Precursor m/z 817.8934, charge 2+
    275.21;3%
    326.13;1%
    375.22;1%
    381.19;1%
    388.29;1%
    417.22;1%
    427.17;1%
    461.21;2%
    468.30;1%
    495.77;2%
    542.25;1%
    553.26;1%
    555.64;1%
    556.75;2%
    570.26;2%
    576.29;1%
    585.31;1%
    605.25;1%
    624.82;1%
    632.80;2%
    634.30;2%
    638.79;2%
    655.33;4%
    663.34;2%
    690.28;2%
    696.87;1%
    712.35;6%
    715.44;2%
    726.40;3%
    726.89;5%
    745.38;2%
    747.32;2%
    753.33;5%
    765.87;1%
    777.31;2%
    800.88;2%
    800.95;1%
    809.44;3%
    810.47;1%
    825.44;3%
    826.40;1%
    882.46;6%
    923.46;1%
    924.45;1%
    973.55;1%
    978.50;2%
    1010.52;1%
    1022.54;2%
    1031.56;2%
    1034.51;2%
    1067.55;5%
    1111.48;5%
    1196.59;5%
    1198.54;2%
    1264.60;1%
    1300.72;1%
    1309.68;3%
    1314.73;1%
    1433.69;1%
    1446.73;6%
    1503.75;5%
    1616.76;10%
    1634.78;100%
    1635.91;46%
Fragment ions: 326.13: b3; 655.33: y6; 712.35: y7; 753.33: b7; 825.44: y8; 882.46: y9; 923.46: b9; 1010.52: y10; 1067.55: y11; 1196.59: y12; 1309.68: y13; 1446.73: y14; 1503.75: y15
Plausible peptides:
1. MGHIEGQGLGAHSQGR	99%
Modified residues: none | Formula: C66H107N25O22S | Matched intensity: 17% | Backbone bonds with an ion: 10 of 15 | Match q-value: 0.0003 | Observed mass: 1633.772 Da

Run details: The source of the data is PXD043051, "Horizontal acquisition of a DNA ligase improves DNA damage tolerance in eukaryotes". The sample originates from Adineta vaga. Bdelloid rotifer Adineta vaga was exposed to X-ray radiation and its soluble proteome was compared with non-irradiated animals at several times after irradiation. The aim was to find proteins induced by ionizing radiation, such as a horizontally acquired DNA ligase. Sample conditions: material: whole animal soluble protein extract. The proteins had been digested by trypsin. Spectrometer: timsTOF Pro.